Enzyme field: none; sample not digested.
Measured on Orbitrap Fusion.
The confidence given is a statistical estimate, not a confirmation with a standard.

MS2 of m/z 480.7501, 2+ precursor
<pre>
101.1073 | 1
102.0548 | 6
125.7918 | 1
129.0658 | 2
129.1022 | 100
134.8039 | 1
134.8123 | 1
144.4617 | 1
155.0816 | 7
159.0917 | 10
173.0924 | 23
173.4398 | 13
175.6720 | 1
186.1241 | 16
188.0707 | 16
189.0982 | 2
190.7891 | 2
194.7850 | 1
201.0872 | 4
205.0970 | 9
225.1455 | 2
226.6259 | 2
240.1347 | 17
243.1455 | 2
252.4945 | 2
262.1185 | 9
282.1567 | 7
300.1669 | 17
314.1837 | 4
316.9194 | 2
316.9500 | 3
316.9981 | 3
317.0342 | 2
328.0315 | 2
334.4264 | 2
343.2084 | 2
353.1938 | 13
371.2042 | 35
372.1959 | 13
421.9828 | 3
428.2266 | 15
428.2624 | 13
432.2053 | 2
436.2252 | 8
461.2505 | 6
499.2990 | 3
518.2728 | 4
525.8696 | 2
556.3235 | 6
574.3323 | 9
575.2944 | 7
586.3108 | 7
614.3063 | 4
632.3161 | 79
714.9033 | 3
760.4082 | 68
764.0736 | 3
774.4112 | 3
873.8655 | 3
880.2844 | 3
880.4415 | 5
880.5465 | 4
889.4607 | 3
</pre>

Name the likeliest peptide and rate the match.
1) AEKGGGKAGW, probability 0.99

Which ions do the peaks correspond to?
imm. K 101.11, imm. E 102.05, imm. W 159.09, a2 173.09, b2 201.09, y1 205.10, internal KGG 243.15, y2 262.12, internal KGGG 300.17, internal GGKA 314.18, y8-17^2+ 372.20, y9-18^2+ 436.23, y4 461.25, y5 518.27, y6 575.29, y7 632.32, y8 760.41, y9 889.46

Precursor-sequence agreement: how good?
Error +3.3 ppm vs. calculated m/z 480.7485.

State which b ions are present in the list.
b2.

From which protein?
Protein Jumonji (JARID2, Q92833), residues 542 to 551.

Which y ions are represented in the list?
y1, y2, y4, y5, y6, y7, y8 and y9.